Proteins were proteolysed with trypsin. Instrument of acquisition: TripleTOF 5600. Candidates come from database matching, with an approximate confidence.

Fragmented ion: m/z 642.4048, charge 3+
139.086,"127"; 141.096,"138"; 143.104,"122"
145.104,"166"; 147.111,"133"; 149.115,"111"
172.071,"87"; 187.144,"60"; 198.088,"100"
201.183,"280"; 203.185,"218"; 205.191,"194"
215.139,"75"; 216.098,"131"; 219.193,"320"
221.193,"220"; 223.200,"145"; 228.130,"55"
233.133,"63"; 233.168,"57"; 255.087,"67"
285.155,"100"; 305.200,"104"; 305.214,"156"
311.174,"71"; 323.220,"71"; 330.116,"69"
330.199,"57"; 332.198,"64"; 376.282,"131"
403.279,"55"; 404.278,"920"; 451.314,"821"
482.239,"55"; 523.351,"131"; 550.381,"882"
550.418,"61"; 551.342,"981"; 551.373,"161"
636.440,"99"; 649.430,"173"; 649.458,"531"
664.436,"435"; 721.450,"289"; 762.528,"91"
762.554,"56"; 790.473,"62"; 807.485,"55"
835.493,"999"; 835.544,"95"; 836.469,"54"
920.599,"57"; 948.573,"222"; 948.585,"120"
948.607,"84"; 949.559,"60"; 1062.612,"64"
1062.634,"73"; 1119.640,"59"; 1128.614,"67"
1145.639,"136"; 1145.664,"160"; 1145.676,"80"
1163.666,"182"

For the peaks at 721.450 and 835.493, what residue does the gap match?
Peak-to-peak difference 114.043; matches asparagine (N), residue mass 114.043.

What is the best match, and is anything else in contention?
[iTRAQ8plex]-VFIGNLNTLVVK[iTRAQ8plex] (prob. 0.99)

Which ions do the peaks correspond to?
| m/z | ion |
|---|---|
| 835.493 | b5 |
| 551.342 | b2 |
| 404.278 | b1 |
| 550.381 | y2 |
| 451.314 | y1 |
| 649.458 | y3 |
| 664.436 | b3 |
| 721.450 | b4 |
| 1163.666 | b8 |
| 1145.664 | b8-H2O |
| 305.214 | tag ion |
| 523.351 | a2 |
| 216.098 | int. NT |
| 376.282 | a1 |
| 948.585 | b6 |
| 285.155 | int. IGN |
| 198.088 | int. NT-H2O |
| 636.440 | a3 |
| 762.528 | y4 |
| 172.071 | int. GN |
| 215.139 | int. TL |
| 1062.634 | b7 |
| 187.144 | int. TL-CO |

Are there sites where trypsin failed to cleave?
It has none.

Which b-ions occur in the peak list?
b1, b2, b3, b4, b5, b6, b7 and b8.

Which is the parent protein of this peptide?
Heterogeneous nuclear ribonucleoproteins C1/C2 (Hnrnpc, Q9Z204), residues 18 to 29.